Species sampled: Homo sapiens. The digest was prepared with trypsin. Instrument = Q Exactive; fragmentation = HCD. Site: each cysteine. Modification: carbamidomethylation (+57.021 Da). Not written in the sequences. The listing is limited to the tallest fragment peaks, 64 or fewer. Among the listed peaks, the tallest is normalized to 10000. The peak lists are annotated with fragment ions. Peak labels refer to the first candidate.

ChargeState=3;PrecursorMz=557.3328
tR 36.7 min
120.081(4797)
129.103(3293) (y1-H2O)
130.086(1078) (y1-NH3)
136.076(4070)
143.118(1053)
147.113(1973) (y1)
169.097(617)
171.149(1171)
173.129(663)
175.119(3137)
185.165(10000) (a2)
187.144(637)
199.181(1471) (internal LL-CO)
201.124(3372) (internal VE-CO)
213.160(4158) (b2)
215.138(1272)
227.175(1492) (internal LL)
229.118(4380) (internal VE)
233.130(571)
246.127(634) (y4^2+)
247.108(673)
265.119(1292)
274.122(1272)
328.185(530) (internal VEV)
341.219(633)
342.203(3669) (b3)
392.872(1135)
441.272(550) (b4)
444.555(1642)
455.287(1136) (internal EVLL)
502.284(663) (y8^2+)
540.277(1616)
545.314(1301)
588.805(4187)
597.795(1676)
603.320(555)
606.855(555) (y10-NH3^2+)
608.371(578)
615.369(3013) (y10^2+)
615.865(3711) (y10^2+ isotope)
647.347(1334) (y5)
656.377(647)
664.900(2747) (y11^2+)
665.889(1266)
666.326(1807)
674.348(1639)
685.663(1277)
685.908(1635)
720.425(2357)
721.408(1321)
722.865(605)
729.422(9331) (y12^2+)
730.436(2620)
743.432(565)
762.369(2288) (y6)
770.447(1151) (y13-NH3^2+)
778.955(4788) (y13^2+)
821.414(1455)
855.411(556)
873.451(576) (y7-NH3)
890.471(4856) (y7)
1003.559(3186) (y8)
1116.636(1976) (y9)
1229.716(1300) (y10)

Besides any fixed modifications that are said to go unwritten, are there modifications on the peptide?
Modifications to report: none.

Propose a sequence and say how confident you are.
1. IVEVLLIKDRETNK | very high, 99%

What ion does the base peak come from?
The identity of the m/z 185.165 peak is a2: the first 2 residues (IV), charge 1+, minus CO.

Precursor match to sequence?
Error -0.5 ppm vs. calculated m/z 557.3331.

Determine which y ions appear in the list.
y1, y4, y5, y6, y7, y8, y9, y10, y11, y12 and y13.